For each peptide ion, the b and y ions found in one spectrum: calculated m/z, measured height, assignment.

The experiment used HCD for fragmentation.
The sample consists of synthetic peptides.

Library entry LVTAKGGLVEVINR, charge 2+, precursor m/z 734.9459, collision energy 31
<peaks>
1355.801|49 y13
1294.773|58 b13
1256.732|1469 y12
1180.730|50 b12
1155.684|1078 y11
1084.647|2302 y10
1067.646|224 b11
968.578|204 b10
956.552|10000 y9
899.531|1781 y8
842.509|617 y7
839.535|190 b9
740.466|337 b8
729.425|1725 y6
678.404|969 y13++
630.357|1081 y5
628.870|4492 y12++
627.382|502 b7
578.346|1404 y11++
570.361|592 b6
542.827|2996 y10++
534.327|166 b11++
513.340|293 b5
501.314|1469 y4
484.792|47 b10++
402.246|606 y3
385.245|660 b4
314.207|1906 b3
289.162|377 y2
213.160|2268 b2
175.119|986 y1
</peaks>

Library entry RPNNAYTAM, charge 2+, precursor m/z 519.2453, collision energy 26
<peaks>
888.432|10000 b8
817.395|9482 b7
716.347|5269 b6
553.284|2427 b5
409.201|2494 b7++
358.677|1339 b6++
322.143|1997 y3
221.095|6079 y2
150.058|8882 y1
</peaks>

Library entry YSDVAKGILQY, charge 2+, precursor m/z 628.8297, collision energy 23
<peaks>
1093.589|2404 y10
1075.578|5215 b10
1006.557|4421 y9
947.520|10000 b9
891.530|1959 y8
834.436|5518 b8
792.461|4941 y7
721.424|1938 y6
664.330|683 b6
538.293|8276 b10++
536.235|1812 b5
474.263|1342 b9++
465.198|1918 b4
423.224|1871 y3
366.130|3142 b3
310.140|4307 y2
251.103|3774 b2
182.081|5278 y1
</peaks>

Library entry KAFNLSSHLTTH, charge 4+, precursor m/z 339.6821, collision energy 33
<peaks>
695.347|51 y6
505.257|19 y9++
471.256|666 y4
443.233|117 b8++
409.875|39 y11+++
358.172|1637 y3
348.177|22 y6++
347.208|114 b3
337.174|251 y9+++
333.519|23 b9+++
331.187|35 b6++
257.124|1624 y2
236.132|65 y4++
200.139|53 b2
179.590|106 y3++
156.077|10000 y1
129.066|110 y2++
</peaks>

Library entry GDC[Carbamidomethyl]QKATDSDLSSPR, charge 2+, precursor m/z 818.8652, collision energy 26
<peaks>
1278.527|364 b12
1191.495|356 b11
1176.585|2637 y11
1078.411|2394 b10
1048.491|10000 y10
977.453|5112 y9
876.352|4790 b8
790.354|835 y14++
761.379|4517 y7
732.841|9961 y13++
674.347|397 y6
660.277|3340 b6
652.826|955 y12++
589.240|1071 b5
588.796|1049 y11++
559.320|3743 y5
461.145|2502 b4
446.236|945 y4
359.204|1304 y3
333.086|1494 b3
272.172|1426 y2
</peaks>

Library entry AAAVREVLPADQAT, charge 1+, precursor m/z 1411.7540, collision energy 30
<peaks>
1292.696|609 b13
1221.659|289 b12
1093.600|10000 b11
810.483|836 b8
715.362|406 y7
697.399|373 b7
602.278|1217 y6
598.331|504 b6
469.288|370 b5
</peaks>

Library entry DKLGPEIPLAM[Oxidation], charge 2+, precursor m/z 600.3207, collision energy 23
<peaks>
1034.588|2646 b10
963.551|2034 b9
956.512|629 y9
850.467|179 b8
843.428|571 y8
786.407|703 y7
753.414|6084 b7
689.354|43 y6
640.330|535 b6
560.311|599 y5
542.807|20 y10++
517.798|589 b10++
511.287|73 b5
482.279|159 b9++
447.227|10000 y4
425.737|185 b8++
414.235|827 b4
357.213|567 b3
350.174|312 y3
244.129|859 b2
237.090|4167 y2
166.053|5093 y1
</peaks>

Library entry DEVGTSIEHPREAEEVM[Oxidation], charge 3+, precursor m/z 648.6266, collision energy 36
<peaks>
1242.542|267 y10
1113.499|464 y9
976.440|1492 y8
850.401|649 y15++
840.379|417 b15++
831.373|163 b8
800.867|1129 y14++
775.858|161 b14++
721.833|247 y12++
557.253|350 y9++
401.167|313 b4
344.145|480 b3
265.122|1335 y2
245.077|10000 b2
166.053|6411 y1
</peaks>

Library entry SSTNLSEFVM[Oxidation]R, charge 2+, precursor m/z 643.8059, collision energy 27
<peaks>
1112.541|430 y9
1011.493|1909 y8
897.450|2408 y7
866.389|76 b8
784.366|10000 y6
719.321|241 b7
697.334|3735 y5
600.290|107 y10++
590.278|356 b6
568.291|4097 y4
556.774|916 y9++
506.250|233 y8++
503.246|1997 b5
449.229|162 y7++
421.223|982 y3
390.162|1099 b4
322.154|1147 y2
276.119|154 b3
175.119|702 y1
175.071|712 b2
</peaks>